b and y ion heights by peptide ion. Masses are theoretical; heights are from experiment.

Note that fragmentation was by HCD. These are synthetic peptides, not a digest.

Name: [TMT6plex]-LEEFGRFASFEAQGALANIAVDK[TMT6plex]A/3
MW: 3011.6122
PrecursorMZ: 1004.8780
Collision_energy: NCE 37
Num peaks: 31
343.254 16 b1
447.313 100 y2
472.297 15 b2
481.269 10 b6^2
554.803 3 b7^2
562.340 43 y3
601.339 17 b3
633.838 5 b9^2
661.408 35 y4
707.372 5 b10^2
732.445 73 y5
748.408 8 b4
771.893 37 b11^2
805.429 3 b5
807.412 16 b12^2
845.529 21 y6
871.441 27 b13^2
899.952 54 b14^2
935.470 74 b15^2
959.572 30 y7
992.012 38 b16^2
1027.531 27 b17^2
1030.609 26 y8
1084.552 33 b18^2
1141.094 11 b19^2
1143.693 10 y9
1176.613 7 b20^2
1206.647 4 y21^2
1271.752 6 y11
1283.661 6 b22^2
1335.690 3 y23^2

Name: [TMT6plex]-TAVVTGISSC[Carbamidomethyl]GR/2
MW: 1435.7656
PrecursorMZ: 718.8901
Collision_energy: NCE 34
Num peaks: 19
175.119 54 y1
232.140 18 y2
331.218 66 b1
402.255 86 b2
479.203 10 y4
501.323 100 b3
566.235 12 y5
600.392 59 b4
679.319 9 y6
701.440 24 b5
736.341 30 y7
758.461 64 b6
837.388 58 y8
871.545 25 b7
936.457 68 y9
958.577 12 b8
1035.525 39 y10
1045.609 7 b9
1106.562 69 y11

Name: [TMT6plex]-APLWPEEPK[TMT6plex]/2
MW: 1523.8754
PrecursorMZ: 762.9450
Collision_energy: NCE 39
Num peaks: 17
301.207 59 b1
376.276 11 y1
398.260 12 b2
414.737 5 y5^2
473.328 100 y2
507.777 3 y6^2
511.344 41 b3
602.371 14 y3
612.845 2 y8^2
697.423 25 b4
731.414 6 y4
828.466 85 y5
923.519 3 b6
1014.546 11 y6
1052.561 5 b7
1127.630 1 y7
1224.683 9 y8

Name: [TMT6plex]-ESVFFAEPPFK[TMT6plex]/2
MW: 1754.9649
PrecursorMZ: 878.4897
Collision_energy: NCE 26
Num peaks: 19
359.213 10 b1
376.276 8 y1
446.245 6 b2
523.344 1 y2
545.313 19 b3
620.397 6 y3
692.382 17 b4
717.450 100 y4
839.450 16 b5
846.492 12 y5
910.487 16 b6
917.529 12 y6
1039.530 58 b7
1064.598 9 y7
1136.583 2 b8
1211.666 9 y8
1310.735 2 y9
1380.704 1 b10
1397.767 3 y10

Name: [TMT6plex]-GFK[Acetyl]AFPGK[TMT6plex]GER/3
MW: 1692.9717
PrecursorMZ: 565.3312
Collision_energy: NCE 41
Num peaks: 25
175.119 76 y1
287.192 25 b1
302.686 23 b3^2
304.162 3 y2
338.205 4 b4^2
359.724 3 y4^2
361.183 12 y3
388.235 4 y5^2
434.260 27 b2
436.761 38 y6^2
510.295 12 y7^2
545.814 9 y8^2
604.366 100 b3
630.867 13 y9^2
667.405 3 b8^2
675.403 94 b4
695.916 2 b9^2
704.401 10 y10^2
760.437 21 b10^2
775.462 9 y5
822.471 30 b5
872.515 48 y6
1019.584 12 y7
1090.621 17 y8
1260.726 5 y9

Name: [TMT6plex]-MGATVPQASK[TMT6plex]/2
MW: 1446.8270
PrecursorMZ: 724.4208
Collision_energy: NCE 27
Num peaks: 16
361.211 14 b1
376.276 7 y1
380.232 2 y5^2
418.232 3 b2
463.308 7 y2
489.269 8 b3
534.345 5 y3
590.317 17 b4
662.403 2 y4
689.385 66 b5
759.456 100 y5
858.525 7 y6
914.497 2 b7
959.572 6 y7
985.534 2 b8
1087.631 7 y9

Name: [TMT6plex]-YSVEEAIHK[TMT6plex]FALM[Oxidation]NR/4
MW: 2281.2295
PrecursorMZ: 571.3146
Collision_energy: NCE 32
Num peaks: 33
175.119 5 y1
289.162 1 y2
393.234 3 b1
421.239 43 y8^3
436.197 3 y3
458.934 11 y9^3
480.266 13 b2
482.613 14 y10^3
505.957 55 b9^3
525.627 10 y11^3
549.281 11 y4
554.980 17 b10^3
562.826 62 y7^2
568.642 4 y12^3
578.659 19 b11^3
579.334 37 b3
579.803 23 b8^2
616.354 6 b12^3
620.318 13 y5
630.675 2 y14^3
631.355 100 y8^2
665.366 3 b13^3
687.898 23 y9^2
703.380 24 b14^3
708.377 39 b4
723.416 17 y10^2
767.387 28 y6
787.937 10 y11^2
837.419 43 b5
852.459 5 y12^2
908.456 60 b6
945.509 1 y14^2
1021.540 29 b7

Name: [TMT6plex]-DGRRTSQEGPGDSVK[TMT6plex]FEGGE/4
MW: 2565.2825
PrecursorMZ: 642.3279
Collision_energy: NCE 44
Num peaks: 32
148.060 100 y1
205.082 51 y2
262.103 14 y3
279.664 2 b3^2
344.191 4 b7^3
345.197 58 b1
357.714 8 b4^2
387.205 11 b8^3
391.146 3 y4
402.219 3 b2
406.213 13 b9^3
438.564 6 b10^3
448.240 1 y6^2
451.754 7 b6^2
457.571 7 b11^3
495.913 36 b12^3
515.783 6 b7^2
524.924 7 b13^3
538.214 1 y5
541.290 4 y8^2
580.305 15 b8^2
608.815 14 b9^2
657.342 4 b10^2
677.032 5 b15^3
685.852 9 b11^2
704.351 2 y12^2
722.364 4 y18^3
743.366 31 b12^2
768.873 3 y13^2
786.882 3 b13^2
836.416 5 b14^2
895.472 8 y6

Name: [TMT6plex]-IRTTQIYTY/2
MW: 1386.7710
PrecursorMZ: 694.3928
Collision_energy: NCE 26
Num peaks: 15
182.081 8 y1
283.129 27 y2
343.254 1 b1
415.258 8 b5^2
446.192 6 y3
471.800 27 b6^2
499.355 1 b2
553.332 76 b7^2
603.856 100 b8^2
701.451 2 b4
829.509 5 b5
942.593 17 b6
1045.531 2 y8
1105.657 19 b7
1206.704 3 b8

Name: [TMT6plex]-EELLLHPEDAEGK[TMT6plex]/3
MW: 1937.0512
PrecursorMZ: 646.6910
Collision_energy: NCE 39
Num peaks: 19
359.213 10 b1
376.276 12 y1
433.297 57 y2
482.787 6 b6^2
487.753 15 y7^2
488.255 40 b2
556.283 3 y8^2
562.340 24 y3
595.835 2 b8^2
601.339 65 b3
633.377 30 y4
653.348 4 b9^2
714.424 100 b4
748.404 30 y5
827.508 60 b5
877.446 14 y6
964.567 5 b6
974.499 32 y7
1111.558 1 y8

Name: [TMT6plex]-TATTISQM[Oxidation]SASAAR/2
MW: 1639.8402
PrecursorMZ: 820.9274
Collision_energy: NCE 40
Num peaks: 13
175.119 100 y1
246.156 9 y2
317.193 21 y3
331.218 88 b1
402.255 57 b2
404.225 15 y4
475.262 36 y5
503.303 56 b3
562.294 34 y6
604.350 98 b4
717.434 63 b5
804.466 49 b6
932.525 26 b7

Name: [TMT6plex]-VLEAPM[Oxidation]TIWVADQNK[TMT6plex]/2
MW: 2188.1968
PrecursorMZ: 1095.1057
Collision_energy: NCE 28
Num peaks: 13
329.239 40 b1
376.276 10 y1
442.323 30 b2
490.319 10 y2
571.365 70 b3
618.377 50 y3
642.402 100 b4
733.404 10 y4
804.441 30 y5
903.510 10 y6
1089.589 30 y7
1100.622 10 b8
1547.809 10 y11

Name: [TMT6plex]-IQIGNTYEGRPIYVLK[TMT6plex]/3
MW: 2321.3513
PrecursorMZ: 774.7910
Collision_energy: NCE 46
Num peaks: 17
343.254 100 b1
376.276 81 y1
471.313 99 b2
489.360 49 y2
584.397 20 b3
587.879 6 y8^2
588.428 20 y3
641.418 22 b4
681.372 2 b10^2
751.492 22 y4
755.461 29 b5
856.509 19 b6
864.576 3 y5
961.628 13 y6
990.559 3 y15^2
1148.615 5 b8
1205.636 3 b9

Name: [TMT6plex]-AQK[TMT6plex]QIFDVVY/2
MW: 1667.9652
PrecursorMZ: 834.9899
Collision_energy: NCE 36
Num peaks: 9
301.207 1 b1
429.266 1 b2
514.337 7 b5^2
587.871 5 b6^2
645.385 100 b7^2
694.919 19 b8^2
744.453 7 b9^2
914.582 2 b4
1289.762 3 b7